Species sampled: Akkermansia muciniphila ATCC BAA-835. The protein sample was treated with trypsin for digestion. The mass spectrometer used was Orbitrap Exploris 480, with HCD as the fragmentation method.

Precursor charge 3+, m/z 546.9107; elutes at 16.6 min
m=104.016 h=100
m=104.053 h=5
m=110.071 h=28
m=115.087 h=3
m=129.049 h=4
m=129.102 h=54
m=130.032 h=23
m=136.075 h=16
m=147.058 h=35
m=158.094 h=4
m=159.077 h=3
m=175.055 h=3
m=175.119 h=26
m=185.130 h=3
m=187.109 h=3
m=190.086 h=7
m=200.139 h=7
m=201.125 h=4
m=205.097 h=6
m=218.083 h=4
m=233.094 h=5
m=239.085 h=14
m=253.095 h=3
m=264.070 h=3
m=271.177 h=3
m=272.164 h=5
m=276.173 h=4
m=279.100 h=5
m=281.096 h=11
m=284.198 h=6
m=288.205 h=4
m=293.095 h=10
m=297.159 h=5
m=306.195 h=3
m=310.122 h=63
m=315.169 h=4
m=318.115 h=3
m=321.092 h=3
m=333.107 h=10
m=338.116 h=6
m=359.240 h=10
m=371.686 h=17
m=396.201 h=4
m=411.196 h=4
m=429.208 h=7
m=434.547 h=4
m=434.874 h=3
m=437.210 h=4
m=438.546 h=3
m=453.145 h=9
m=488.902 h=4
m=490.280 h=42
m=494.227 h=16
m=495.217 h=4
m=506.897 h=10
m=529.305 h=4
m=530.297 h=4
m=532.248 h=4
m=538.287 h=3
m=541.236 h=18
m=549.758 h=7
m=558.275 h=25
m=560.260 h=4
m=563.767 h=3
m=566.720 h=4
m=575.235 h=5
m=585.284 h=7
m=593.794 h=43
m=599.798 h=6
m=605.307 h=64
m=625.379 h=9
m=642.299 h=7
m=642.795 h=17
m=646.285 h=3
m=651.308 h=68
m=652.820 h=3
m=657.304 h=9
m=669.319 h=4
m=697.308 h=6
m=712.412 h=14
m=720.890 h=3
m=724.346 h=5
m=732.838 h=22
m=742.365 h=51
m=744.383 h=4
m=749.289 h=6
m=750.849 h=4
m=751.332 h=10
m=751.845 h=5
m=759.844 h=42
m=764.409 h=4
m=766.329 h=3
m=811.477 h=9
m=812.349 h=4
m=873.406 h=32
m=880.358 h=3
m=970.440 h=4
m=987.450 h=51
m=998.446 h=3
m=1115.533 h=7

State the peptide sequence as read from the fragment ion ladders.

Precursor at m/z 546.9107 and 3+, hence neutral mass 1637.710 Da.

Take water plus a proton (19.018) as the start and read the y series from the C-terminus:
y1 175.119: +156.101 = R
y2 288.205: +113.086 = L/I
y3 359.240: +71.035 = A
y4 490.280: +131.040 = M
y5 605.307: +115.027 = D
y6 742.365: +137.058 = H
y7 873.406: +131.041 = M
y8 987.450: +114.044 = N
Taking the last y ion from MH+ leaves 651.27 = a stretch that the mass alone does not identify

Starting from a proton (1.007), the b series reads from the N-terminus:
b(n) 338.116: +337.109 = a stretch that the mass alone does not identify
b(n) 453.145: +115.029 = D

Given the precursor mass, the b ion at 453.145 and the y ion at 987.450 break bonds that are 199.13 apart: a gap that may be A + K (this step gives no order)

The steps fix [337.109 Da]D[199.13 Da]NMHDMALR, where a mass stands for residues that they leave open. Read L as L or I.

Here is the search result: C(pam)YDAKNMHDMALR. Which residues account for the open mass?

- C(pam)Y: calculated 337.110, observed 337.109
- AK: calculated 199.132, observed 199.13
The whole peptide comes to 1637.711 Da, against 1637.710 measured.

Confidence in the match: 90%
Peak assignments:
651.308 → y11(2+)
605.307 → y5
310.122 → a2
987.450 → y8
742.365 → y6
593.794 → y10(2+)
490.280 → y4
147.058 → a1
873.406 → y7
110.071 → H immonium
175.119 → y1
558.275 → y9(2+)
732.838 → y12(2+)
541.236 → p-NH3(3+)
642.795 → y11-NH3(2+)
371.686 → y6(2+)
494.227 → y8(2+)
136.075 → Y immonium
359.240 → y3
453.145 → b3
200.139 → AK internal
429.208 → DAKN internal
585.284 → y10-NH3(2+)
642.299 → y11-H2O(2+)
549.758 → y9-NH3(2+)
749.289 → b6-NH3
338.116 → b2
104.053 → M immonium
315.169 → DAK internal
288.205 → y2
437.210 → y7(2+)
396.201 → y10(3+)
158.094 → y1-NH3
185.130 → AL internal
271.177 → y2-NH3
253.095 → HD internal